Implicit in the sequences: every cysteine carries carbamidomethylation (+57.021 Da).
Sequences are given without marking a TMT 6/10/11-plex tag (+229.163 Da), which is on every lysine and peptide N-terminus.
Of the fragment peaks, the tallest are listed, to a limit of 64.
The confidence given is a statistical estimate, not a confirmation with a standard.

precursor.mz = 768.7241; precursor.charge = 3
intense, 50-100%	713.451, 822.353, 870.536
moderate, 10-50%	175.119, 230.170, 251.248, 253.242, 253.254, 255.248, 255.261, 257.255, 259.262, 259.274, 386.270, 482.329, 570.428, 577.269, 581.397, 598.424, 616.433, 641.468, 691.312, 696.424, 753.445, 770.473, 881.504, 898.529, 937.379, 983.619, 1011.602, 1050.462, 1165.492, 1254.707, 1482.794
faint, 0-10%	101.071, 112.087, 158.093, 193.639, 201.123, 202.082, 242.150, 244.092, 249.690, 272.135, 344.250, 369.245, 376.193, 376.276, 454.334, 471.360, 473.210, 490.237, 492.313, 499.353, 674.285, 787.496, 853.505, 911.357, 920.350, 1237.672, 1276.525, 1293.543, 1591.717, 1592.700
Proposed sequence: RIVN(+0.98)GQLQDIDMNSNSNR (prob. 0.99)
Mods: deamidation on N4; Precursor error: +0.6 ppm; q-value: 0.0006; Protein match: Hemicentin (MGAL_10B047027, A0A8B6FU41); Location: 572-589; Measured neutral mass: 2303.150 Da; Residues whose order the peaks leave open: S16-N17
Peak assignments: 101.071 -> immonium Q, 112.087 -> immonium R-NH3, 158.093 -> y1-NH3, 175.119 -> y1, 193.639 -> b1^2, 202.082 -> NS internal, 230.170 -> tag ion, 242.150 -> QL internal, 244.092 -> QD internal, 272.135 -> y2-NH3, 376.193 -> y3, 386.270 -> b1, 471.360 -> a2, 473.210 -> y4-NH3, 482.329 -> b2-NH3, 490.237 -> y4, 499.353 -> b2, 570.428 -> a3, 577.269 -> y5, 581.397 -> b3-NH3, 598.424 -> b3, 674.285 -> y6-NH3, 691.312 -> y6, 696.424 -> b4-NH3, 713.451 -> b4, 753.445 -> b5-NH3, 770.473 -> b5, 822.353 -> y7, 870.536 -> a6, 881.504 -> b6-NH3, 898.529 -> b6, 920.350 -> y8-NH3, 937.379 -> y8, 1050.462 -> y9, 1165.492 -> y10, 1237.672 -> b9-NH3, 1254.707 -> b9, 1276.525 -> y11-NH3, 1293.543 -> y11, 1591.717 -> y14

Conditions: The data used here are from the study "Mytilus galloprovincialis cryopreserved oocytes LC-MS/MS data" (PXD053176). Sample origin: Mytilus galloprovincialis. Conditions of this sample: material: oocytes; multiplexed conditions: seawater control, DMSO 1.5 M, ethylene glycol 1.5 M, each cryoprotectant with flash freezing or monitored slow freezing; fraction: 4. Proteolysis was carried out with trypsin. Data acquired on LTQ Orbitrap Elite.